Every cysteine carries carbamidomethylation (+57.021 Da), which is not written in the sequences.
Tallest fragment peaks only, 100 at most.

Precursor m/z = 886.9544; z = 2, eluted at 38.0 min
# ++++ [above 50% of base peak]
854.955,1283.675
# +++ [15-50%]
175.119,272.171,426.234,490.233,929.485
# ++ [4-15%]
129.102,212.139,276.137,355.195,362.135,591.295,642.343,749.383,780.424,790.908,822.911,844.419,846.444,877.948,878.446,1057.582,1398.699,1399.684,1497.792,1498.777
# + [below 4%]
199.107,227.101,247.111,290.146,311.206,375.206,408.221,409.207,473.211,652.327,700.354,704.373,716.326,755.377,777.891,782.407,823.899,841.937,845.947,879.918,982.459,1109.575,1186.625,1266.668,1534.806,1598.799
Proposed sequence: KM(ox)VDPEKPQLGMIDR
Estimated probability: 0.99
Alternative assignments: nothing close
PTMs: oxidation on M2
Molecular formula: C75H129N21O24S2
Precursor mass error: -1.0 ppm
Bond coverage: 11 of 14
Protein: Poly [ADP-ribose] polymerase 1 (PARP1, P09874)
Measured neutral mass: 1771.894 Da
Peaks accounted for:
- 175.119: y1
- 199.107: internal PE-CO
- 212.139: b2-CH4SO
- 227.101: internal PE
- 247.111: internal M(ox)V
- 276.137: b2
- 290.146: y2
- 311.206: b3-CH4SO
- 355.195: internal PEK
- 362.135: internal M(ox)VD
- 375.206: b3
- 426.234: b4-CH4SO
- 473.211: b4-NH3
- 490.233: b4
- 591.295: y5
- 642.343: y11 2+
- 652.327: b6-CH4SO
- 704.373: y6
- 716.326: b6
- 749.383: y13 2+
- 780.424: b7-CH4SO
- 790.908: y14-CH4SO 2+
- 822.911: y14 2+
- 844.419: b7
- 854.955: p-CH4SO 2+
- 877.948: p-H2O 2+
- 878.446: p-NH3 2+
- 929.485: y8
- 1057.582: y9
- 1186.625: y10
- 1283.675: y11
- 1398.699: y12
- 1598.799: b14

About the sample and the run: The sample was obtained from Homo sapiens. Recorded for this sample: method: label-free. enzyme=trypsin. Fragmentation | HCD.